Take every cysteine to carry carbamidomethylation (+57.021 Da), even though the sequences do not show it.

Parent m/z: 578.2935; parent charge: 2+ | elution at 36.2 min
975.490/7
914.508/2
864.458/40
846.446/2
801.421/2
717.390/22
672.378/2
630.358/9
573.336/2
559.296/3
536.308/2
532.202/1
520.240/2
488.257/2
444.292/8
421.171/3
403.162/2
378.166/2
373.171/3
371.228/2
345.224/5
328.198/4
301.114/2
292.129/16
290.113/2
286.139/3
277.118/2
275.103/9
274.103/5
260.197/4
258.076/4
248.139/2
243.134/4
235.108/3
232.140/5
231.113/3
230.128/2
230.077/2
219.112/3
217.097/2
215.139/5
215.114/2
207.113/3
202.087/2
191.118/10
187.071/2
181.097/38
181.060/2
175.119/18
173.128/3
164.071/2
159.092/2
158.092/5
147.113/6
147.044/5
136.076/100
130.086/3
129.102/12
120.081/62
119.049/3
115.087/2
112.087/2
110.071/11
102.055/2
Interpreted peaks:
- y1 +R, 175.12
- y2 +G, 232.14
- y3 +L, 345.22
- y4 +V, 444.29
- y5 +E, 573.34
- y6 +G, 630.36
- y7 +S, 717.39
- y8 +F, 864.46
- b2 +YQ, 292.13
- y1-NH3, 158.09
- y2-NH3, 215.11
- y3-NH3, 328.20
- y8-H2O, 846.45
- y9-NH3, 975.49
- b2-NH3, 275.10
- internal GE, 187.07
- internal FS-CO, 207.11
- internal FS-H2O, 217.10
- internal FS, 235.11
- internal SGE, 274.10
- internal GEV, 286.14
- internal SGEV, 373.17
- internal FSGE, 421.17
- imm. E, 102.06
- imm. R-NH3, 112.09
- imm. F, 120.08
- imm. Y, 136.08
Best candidate: YQFSGEVLGR
Assignment confidence: high, 99%
Explained intensity: 68% | Bond coverage: 8 of 9 | Protein: Transcription factor PU.1 (SPI1, P17947) | Location: 250-259

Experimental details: Sample origin: Homo sapiens. Fragment ions were generated by HCD.